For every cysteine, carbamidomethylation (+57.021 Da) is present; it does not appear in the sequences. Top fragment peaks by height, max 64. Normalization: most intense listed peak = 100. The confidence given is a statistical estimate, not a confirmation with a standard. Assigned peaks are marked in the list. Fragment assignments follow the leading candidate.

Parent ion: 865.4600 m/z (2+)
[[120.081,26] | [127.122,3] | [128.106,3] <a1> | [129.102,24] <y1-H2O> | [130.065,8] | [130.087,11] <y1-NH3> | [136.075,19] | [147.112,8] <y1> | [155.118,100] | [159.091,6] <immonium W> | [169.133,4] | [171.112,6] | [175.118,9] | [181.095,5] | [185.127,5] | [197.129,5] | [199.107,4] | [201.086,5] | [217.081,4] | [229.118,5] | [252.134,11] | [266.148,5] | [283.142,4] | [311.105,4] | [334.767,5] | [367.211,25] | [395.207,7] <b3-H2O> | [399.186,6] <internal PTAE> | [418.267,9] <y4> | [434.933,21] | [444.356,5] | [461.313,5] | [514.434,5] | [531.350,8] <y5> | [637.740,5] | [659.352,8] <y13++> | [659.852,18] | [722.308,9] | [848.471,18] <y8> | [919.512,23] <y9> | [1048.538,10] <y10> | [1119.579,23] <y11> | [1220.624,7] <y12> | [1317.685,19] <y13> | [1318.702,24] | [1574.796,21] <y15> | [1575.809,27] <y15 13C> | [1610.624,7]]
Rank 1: [+42.0106]-IWAPTAEASTELTGLK - 90%
Modified residues: acetylation on the N-terminus; Theoretical neutral mass: 1728.8934 Da; Precursor error: +7.0 ppm; Share of listed intensity explained: 40%; Bond coverage: 10 of 15; Source protein: DDB1- and CUL4-associated factor 8 (DCAF8, Q5TAQ9); Species: Homo sapiens; Order not shown by the fragments: W2-A3, S9-E11, T13-L15

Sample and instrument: Species of origin: Homo sapiens. The enzyme used for digestion was trypsin. Fragmentation type: HCD.